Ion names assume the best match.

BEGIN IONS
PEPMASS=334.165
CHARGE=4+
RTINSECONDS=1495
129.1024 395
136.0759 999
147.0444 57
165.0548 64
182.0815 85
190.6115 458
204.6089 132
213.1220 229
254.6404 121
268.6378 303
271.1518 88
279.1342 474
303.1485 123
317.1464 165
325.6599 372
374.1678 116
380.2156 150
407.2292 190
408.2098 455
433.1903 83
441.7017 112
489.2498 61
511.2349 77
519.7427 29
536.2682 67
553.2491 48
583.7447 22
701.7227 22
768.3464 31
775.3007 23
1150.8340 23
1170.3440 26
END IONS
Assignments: 182.0815 -> y1 | 279.1342 -> y2 | 407.2292 -> y3 | 271.1518 -> b3 | 408.2098 -> b4 | 204.6089 -> b4^2+ | 536.2682 -> b5 | 268.6378 -> b5^2+ | 325.6599 -> b6^2+ | 317.1464 -> b6-17^2+ | 374.1678 -> b7-17^2+ | 519.7427 -> b9-17^2+ | 380.2156 -> a4 | 136.0759 -> Y immonium
Top candidate: RGGHQNNYKPY
Match confidence: 99%
Modified residues: none
Calculated monoisotopic mass: 1332.6323 Da
Explained intensity: 65%
Residues the ladder does not order: R1-G3, N7-Y8

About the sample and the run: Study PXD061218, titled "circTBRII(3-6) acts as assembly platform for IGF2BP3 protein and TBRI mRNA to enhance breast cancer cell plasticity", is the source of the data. Sample organism: Homo sapiens. Recorded for this sample: strain: MDA-MB-231; material: cell lysate; extract: RNA pull-down with biotinylated antisense probe, on-bead tryptic digest. The proteins were cleaved with trypsin. MS instrument: Orbitrap Exploris 480 | fragmentation: HCD.